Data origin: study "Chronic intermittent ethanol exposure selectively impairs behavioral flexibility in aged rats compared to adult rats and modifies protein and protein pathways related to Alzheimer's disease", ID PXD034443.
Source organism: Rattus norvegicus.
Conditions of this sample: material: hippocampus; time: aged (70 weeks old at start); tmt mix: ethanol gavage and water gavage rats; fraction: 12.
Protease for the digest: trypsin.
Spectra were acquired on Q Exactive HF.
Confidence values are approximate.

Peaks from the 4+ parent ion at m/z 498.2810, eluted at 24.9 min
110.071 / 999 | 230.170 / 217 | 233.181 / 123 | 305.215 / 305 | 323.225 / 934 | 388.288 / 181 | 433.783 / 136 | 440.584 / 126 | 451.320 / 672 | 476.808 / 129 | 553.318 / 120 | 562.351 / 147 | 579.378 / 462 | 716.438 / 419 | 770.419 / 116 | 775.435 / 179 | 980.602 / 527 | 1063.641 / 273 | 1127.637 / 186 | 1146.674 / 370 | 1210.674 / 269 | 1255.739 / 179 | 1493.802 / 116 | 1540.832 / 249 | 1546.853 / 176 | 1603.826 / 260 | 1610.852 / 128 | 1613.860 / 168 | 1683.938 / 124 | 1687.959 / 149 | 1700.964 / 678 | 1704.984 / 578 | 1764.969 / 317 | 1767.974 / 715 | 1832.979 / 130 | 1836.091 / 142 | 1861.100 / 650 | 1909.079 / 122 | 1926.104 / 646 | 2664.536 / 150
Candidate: [TMTpro]-K[TMTpro]ENM[Oxidation]M[Oxidation]HQK[TMTpro] - 99%
Modified residues: a TMTpro tag on the N-terminus, a TMTpro tag on K1, oxidation on M4, oxidation on M5 and a TMTpro tag on K8
Formula: C66[13C]21H147N17[15N]6O24S2
Monoisotopic mass: 1989.0957 Da
Precursor mass error: -0.4 ppm
Bond coverage: 6 of 7
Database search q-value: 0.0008
Interpreted peaks: imm H at 110.071, tag ion at 305.215, b(2)(2+) at 433.783, y(1) at 451.320, y(2)-NH3 at 562.351, y(2) at 579.378, y(3) at 716.438, b(3) at 980.602, b(4)-CH4SO at 1063.641, b(4) at 1127.637, b(5)-CH4SO at 1210.674